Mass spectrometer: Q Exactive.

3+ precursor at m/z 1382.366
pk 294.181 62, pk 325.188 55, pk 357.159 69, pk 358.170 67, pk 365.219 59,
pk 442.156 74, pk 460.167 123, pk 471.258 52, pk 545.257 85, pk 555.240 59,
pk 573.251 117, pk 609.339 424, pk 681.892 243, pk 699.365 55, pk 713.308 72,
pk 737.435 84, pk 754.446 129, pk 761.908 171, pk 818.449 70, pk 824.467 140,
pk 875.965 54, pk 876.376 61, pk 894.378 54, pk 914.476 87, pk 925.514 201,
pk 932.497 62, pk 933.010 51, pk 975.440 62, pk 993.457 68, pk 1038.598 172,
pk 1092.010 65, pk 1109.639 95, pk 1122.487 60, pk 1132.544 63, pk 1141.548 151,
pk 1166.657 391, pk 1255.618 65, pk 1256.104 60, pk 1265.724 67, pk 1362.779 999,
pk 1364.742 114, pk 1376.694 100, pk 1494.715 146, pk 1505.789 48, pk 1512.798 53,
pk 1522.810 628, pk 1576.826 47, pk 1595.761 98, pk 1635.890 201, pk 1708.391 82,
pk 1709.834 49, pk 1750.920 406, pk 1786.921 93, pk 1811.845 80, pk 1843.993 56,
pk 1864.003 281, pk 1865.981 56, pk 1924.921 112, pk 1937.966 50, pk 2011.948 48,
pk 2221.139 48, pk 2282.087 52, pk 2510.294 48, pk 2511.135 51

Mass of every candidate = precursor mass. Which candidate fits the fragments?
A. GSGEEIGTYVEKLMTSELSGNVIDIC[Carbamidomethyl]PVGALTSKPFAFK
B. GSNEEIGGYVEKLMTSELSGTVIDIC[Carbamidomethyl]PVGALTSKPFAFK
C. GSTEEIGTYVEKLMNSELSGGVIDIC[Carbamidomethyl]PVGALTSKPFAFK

Choice A, GSGEEIGTYVEKLMTSELSGNVIDIC[Carbamidomethyl]PVGALTSKPFAFK.

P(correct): 99%
Ions assigned: 294.181 y2+, 325.188 int PVGA, 357.159 int C[Carbamidomethyl]PV, 358.170 int SGNV, 365.219 y3+, 442.156 b5-H2O+, 460.167 b5+, 545.257 a6+, 555.240 b6-H2O+, 573.251 b6+, 609.339 y5+, 681.892 y13++, 713.308 b8-H2O+, 737.435 y6+, 761.908 y14++, 818.449 y15++, 824.467 y7+, 875.965 y16++, 876.376 b9-H2O+, 894.378 b9+, 925.514 y8+, 932.497 y17++, 933.010 y17++ 13C, 975.440 b10-H2O+, 993.457 b10+, 1038.598 y9+, 1092.010 b21++, 1109.639 y10+, 1122.487 b11+, 1132.544 b22-H2O++, 1141.548 b22++, 1166.657 y11+, 1265.724 y12+, 1362.779 y13+, 1376.694 precursor-NH3+++, 1494.715 b14+, 1505.789 y14-NH3+, 1522.810 y14+, 1576.826 y29++, 1595.761 b15+, 1635.890 y15+, 1750.920 y16+, 1786.921 y33++, 1811.845 b17+, 1864.003 y17+, 1924.921 b18+, 2011.948 b19+, 2282.087 b22+